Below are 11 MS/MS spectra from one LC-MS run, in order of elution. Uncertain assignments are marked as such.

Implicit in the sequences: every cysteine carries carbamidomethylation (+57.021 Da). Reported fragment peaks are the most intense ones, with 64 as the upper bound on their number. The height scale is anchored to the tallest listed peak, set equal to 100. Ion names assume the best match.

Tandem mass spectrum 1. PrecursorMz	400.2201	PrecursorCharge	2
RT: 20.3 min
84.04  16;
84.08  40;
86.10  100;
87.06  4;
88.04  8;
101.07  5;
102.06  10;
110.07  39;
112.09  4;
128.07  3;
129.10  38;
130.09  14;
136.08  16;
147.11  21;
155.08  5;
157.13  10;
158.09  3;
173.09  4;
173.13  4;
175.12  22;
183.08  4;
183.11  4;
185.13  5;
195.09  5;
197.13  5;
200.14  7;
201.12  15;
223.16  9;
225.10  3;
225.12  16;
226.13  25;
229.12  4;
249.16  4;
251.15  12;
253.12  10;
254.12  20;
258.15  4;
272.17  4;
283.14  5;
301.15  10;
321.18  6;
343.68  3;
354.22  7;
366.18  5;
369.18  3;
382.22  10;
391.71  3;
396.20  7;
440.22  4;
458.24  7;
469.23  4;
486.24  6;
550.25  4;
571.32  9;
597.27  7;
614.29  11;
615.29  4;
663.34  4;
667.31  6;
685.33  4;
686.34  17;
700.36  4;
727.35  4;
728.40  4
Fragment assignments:
84.08,Imm-K-NH3
86.10,Imm-L/I
88.04,Imm-D
110.07,Imm-H
129.10,y1-H2O
130.09,y1-NH3
147.11,y1
201.12,a2
229.12,b2
321.18,y3
343.68,y6++
391.71,prec-NH3++
440.22,y4-H2O
458.24,y4
571.32,y5
First choice: IDLHSSK, probability 85%

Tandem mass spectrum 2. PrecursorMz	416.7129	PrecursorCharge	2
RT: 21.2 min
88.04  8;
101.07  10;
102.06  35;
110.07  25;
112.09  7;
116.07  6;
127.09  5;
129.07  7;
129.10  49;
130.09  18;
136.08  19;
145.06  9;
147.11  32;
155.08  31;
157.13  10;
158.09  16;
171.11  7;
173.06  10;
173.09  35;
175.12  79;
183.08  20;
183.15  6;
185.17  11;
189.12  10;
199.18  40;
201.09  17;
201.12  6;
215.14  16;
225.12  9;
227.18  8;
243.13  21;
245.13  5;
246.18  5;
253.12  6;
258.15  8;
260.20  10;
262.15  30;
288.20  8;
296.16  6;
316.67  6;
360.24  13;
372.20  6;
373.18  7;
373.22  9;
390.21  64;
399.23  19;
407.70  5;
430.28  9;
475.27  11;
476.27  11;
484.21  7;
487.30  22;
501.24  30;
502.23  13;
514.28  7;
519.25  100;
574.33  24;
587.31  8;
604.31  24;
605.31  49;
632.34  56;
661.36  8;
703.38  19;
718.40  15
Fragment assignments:
101.07,Imm-Q
102.06,a1
112.09,Imm-R-NH3
158.09,y1-NH3
173.09,a2
175.12,y1
183.08,b2-H2O
201.09,b2
215.14,int LE-CO
225.12,int LE-H2O
243.13,int LE
245.13,y2-NH3
262.15,y2
296.16,b3-H2O
316.67,y5++
372.20,y3-H2O
373.18,y3-NH3
390.21,y3
501.24,y4-H2O
519.25,y4
632.34,y5
703.38,y6
First choice: EALEQSR, probability 98%

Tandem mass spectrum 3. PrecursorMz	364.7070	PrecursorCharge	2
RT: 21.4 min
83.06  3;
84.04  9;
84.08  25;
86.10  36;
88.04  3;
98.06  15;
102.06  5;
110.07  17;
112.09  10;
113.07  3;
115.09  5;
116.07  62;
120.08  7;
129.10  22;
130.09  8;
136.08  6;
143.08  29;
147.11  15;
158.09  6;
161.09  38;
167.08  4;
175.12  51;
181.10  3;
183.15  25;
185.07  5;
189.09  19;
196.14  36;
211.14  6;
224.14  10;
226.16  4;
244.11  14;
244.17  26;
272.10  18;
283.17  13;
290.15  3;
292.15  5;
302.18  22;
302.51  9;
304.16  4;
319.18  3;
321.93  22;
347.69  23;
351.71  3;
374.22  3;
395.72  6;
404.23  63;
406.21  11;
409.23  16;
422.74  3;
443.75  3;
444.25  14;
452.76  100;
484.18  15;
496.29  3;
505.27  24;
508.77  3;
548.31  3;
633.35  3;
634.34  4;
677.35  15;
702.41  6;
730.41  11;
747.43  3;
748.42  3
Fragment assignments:
84.08,Imm-K-NH3
112.09,Imm-R-NH3
158.09,y1-NH3
175.12,y1
226.16,b2
292.15,y6-NH3++
319.18,y3
406.21,y4
First choice: KPPSGSR, probability 45%

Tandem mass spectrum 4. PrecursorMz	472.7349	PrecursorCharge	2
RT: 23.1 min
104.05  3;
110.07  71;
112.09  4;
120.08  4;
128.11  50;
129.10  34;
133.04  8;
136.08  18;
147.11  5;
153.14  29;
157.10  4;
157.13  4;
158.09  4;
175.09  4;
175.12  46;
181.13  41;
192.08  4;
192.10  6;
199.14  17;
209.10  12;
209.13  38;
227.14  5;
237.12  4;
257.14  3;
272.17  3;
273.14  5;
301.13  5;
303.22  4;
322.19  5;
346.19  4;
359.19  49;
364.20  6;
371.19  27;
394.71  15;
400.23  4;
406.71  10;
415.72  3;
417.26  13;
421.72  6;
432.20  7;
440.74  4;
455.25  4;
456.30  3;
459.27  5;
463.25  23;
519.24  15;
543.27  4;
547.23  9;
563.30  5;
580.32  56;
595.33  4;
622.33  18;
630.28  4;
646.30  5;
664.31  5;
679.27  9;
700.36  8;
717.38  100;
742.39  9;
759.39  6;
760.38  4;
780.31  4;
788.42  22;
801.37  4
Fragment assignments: -
First choice: no peptide assigned

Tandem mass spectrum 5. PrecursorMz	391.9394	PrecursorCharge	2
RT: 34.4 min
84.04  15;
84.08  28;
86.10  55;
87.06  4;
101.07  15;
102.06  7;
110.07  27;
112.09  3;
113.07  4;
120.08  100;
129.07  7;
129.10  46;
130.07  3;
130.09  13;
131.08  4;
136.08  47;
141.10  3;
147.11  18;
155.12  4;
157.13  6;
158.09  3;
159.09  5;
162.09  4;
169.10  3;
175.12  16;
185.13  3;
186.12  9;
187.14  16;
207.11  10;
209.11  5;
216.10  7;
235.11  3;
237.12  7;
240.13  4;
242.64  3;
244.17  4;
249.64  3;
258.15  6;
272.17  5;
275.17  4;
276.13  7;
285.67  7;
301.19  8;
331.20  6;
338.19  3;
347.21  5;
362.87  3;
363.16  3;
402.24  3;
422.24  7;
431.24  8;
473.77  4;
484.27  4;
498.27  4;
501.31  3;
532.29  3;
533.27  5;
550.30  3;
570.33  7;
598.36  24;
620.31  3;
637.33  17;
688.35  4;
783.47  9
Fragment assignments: -
First choice: unidentified

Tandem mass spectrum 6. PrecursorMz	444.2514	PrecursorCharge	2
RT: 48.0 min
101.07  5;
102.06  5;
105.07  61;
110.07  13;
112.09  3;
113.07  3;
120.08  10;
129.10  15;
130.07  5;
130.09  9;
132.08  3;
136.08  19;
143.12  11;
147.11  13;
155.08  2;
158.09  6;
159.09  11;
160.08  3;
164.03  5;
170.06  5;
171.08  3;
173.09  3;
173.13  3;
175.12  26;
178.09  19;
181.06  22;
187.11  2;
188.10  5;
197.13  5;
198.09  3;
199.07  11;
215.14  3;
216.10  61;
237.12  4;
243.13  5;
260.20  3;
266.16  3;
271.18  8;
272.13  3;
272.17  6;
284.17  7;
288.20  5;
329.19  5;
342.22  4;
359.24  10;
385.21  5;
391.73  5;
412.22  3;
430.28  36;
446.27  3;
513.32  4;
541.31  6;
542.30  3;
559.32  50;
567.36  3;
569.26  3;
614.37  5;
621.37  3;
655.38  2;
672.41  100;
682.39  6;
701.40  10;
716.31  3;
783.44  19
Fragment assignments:
101.07,Imm-Q
102.06,Imm-E
112.09,Imm-R-NH3
158.09,y1-NH3
175.12,y1
188.10,a2
198.09,b2-H2O
199.07,b2-NH3
215.14,int LE-CO
216.10,b2
243.13,int LE
271.18,y2-NH3
272.13,int EAA
288.20,y2
329.19,b3
342.22,y3-NH3
359.24,y3
385.21,int LEAA
391.73,y7-H2O++
430.28,y4
541.31,y5-H2O
559.32,y5
655.38,y6-NH3
672.41,y6
783.44,y7-NH3
First choice: SQLEAALR, probability 95%

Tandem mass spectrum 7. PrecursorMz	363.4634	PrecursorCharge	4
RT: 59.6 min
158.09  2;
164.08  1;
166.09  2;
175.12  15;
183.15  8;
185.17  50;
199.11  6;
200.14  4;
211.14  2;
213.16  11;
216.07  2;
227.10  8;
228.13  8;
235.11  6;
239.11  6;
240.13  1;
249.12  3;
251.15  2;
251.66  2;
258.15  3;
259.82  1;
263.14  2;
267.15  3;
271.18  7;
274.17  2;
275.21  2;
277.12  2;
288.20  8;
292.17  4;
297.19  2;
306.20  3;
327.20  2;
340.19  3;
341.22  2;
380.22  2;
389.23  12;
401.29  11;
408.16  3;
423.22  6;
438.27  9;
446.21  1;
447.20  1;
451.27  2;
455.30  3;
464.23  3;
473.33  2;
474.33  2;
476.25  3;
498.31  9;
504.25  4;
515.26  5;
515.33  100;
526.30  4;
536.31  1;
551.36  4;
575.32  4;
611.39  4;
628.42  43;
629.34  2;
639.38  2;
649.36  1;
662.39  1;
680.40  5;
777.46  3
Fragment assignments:
211.14,b2-NH3
259.82,y6+++
275.21,y2
340.19,b3-NH3
380.22,y6-H2O++
389.23,y6++
438.27,y3
551.36,y4
575.32,b5
662.39,y5-H2O
680.40,y5
777.46,y6
First choice: VKEFAVPEIYKK, probability 90%

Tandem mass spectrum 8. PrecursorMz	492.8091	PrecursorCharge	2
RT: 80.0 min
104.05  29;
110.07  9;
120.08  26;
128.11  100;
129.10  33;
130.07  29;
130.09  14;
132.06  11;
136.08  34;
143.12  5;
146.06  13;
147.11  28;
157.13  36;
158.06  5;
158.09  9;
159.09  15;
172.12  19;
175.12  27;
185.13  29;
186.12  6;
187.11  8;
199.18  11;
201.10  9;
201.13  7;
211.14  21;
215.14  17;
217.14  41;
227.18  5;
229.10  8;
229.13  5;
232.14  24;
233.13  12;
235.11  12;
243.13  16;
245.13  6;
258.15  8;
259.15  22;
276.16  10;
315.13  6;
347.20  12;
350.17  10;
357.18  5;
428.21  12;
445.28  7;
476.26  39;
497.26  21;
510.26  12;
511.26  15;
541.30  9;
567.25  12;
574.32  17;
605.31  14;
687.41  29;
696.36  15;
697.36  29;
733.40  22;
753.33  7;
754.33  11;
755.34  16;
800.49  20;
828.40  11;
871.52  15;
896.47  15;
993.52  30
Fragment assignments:
129.10,y1-H2O
130.09,y1-NH3
147.11,y1
157.13,a2
185.13,b2
445.28,y4
574.32,y5
687.41,y6
800.49,y7
871.52,y8
First choice: LAILENAIK, probability 95%

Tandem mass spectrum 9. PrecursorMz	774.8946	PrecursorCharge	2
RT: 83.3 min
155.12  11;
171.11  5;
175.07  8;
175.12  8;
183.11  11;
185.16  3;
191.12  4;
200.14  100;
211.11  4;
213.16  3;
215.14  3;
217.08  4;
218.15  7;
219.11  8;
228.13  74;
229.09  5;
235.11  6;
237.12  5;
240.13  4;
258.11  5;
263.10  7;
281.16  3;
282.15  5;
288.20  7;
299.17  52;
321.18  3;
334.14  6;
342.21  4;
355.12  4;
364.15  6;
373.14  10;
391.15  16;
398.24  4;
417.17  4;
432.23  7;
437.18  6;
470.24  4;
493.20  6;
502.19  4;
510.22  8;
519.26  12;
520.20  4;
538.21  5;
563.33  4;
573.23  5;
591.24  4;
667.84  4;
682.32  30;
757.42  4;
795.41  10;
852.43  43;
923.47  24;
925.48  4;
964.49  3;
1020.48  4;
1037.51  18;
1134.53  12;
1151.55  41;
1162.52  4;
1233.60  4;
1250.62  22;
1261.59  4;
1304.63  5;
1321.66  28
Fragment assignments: -
First choice: not identified

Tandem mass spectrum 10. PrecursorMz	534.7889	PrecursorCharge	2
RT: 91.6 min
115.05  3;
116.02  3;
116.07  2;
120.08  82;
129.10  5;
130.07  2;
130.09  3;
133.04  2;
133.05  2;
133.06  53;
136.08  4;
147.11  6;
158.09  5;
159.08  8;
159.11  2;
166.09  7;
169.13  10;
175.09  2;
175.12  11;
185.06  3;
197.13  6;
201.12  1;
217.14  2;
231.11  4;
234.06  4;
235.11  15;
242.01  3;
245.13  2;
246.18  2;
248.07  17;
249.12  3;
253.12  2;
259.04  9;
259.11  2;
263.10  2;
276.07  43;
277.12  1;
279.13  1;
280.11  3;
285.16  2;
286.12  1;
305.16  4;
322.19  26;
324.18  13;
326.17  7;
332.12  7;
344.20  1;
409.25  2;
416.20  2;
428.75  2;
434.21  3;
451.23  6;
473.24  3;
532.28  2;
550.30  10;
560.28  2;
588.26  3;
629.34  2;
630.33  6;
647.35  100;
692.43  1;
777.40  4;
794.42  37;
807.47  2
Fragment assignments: -
First choice: none found

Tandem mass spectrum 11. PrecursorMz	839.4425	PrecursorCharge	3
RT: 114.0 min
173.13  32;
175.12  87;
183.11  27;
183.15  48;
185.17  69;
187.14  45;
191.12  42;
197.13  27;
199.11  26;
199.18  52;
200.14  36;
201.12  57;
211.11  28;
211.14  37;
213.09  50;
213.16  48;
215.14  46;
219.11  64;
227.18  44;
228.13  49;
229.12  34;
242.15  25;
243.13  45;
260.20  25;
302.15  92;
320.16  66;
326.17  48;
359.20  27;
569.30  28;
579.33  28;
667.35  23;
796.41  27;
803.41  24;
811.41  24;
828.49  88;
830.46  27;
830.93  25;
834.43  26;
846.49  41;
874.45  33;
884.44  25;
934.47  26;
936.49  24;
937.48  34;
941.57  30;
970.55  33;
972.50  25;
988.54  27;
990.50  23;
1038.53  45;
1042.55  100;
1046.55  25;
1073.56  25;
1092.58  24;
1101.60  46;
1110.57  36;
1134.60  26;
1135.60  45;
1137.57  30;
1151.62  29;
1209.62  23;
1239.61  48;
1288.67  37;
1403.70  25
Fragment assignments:
175.12,y1
191.12,a2
219.11,b2
302.15,b3-H2O
320.16,b3
326.17,int IPD
579.33,y5
937.48,y9
1038.53,y10
1042.55,y19++
1134.60,y11-NH3
1151.62,y11
1288.67,y12
1403.70,y13
First choice: FATIPDLIELDHLTVSGDVTFGR, probability 99%

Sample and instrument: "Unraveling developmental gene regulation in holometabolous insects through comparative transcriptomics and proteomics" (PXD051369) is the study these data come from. Species of origin: Bombyx mori. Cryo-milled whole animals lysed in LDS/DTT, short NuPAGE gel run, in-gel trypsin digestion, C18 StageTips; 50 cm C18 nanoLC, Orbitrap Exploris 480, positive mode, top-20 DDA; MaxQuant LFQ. The sample: material: whole animal; time: pupa, day 3 post-pupation; stage: pupa. The proteins had been digested by trypsin. Tandem mass spectra were obtained on Orbitrap Exploris 480 by means of HCD fragmentation.